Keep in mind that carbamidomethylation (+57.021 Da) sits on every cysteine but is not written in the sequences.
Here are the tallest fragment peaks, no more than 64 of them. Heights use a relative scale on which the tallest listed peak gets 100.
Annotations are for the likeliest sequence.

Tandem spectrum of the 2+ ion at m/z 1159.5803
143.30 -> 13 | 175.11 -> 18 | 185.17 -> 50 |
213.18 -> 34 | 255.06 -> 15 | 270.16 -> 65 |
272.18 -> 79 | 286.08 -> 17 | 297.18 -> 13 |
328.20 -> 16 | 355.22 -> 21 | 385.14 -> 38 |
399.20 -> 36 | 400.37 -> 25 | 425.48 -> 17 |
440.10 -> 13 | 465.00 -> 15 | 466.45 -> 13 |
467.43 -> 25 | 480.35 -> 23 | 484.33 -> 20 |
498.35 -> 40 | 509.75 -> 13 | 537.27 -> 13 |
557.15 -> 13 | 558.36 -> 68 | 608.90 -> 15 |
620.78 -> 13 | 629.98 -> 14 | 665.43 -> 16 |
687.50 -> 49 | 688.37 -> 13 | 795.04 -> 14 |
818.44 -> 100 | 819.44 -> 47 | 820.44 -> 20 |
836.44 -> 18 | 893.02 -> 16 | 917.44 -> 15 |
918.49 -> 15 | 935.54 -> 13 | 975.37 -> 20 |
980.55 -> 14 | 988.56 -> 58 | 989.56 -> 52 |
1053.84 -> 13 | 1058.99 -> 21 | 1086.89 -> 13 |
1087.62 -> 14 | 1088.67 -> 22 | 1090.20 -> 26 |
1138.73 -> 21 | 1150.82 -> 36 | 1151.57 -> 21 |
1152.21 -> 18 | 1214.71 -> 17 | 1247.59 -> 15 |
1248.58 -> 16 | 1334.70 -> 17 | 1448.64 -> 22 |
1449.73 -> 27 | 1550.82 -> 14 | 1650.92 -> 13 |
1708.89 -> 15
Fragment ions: y1 (175.11), y2 (272.18), y5 (558.36), y6 (687.50), y7 (818.44), y8 (917.44), y9 (988.56), y10 (1087.62), y11 (1247.59), y12 (1334.70), y13 (1448.64), y15 (1650.92), y20 2+ (1053.84), b2 (213.18), b3 (270.16), b5 (498.35), y4-NH3 (484.33), b5-H2O (480.35), b12-NH3 (1214.71), a2 (185.17), prec-H2O 2+ (1150.82), y6 isotope (688.37), y7 isotope (819.44)
Peptide matches:
#1 VIGIDLGTTNSCVAVMEGTQPR (very high, 99%)
Calculated monoisotopic mass: 2317.1406 Da; Error: +2.3 ppm; Intensity explained: 52%; Backbone bonds with an ion: 15 of 21; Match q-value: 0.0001

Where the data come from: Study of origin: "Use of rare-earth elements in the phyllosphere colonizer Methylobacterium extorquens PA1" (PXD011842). The sample was prepared from Methylorubrum extorquens PA1. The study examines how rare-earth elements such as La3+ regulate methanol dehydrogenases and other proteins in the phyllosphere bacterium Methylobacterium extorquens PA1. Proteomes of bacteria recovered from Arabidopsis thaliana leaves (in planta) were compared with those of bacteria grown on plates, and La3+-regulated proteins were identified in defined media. Sample conditions: strain: PA1; material: bacterial cells; setting: in planta (Arabidopsis thaliana phyllosphere). Enzyme used for proteolysis: trypsin. Measured on Orbitrap Fusion (HCD). MS2 resolution: low (0.5 m/z tolerance).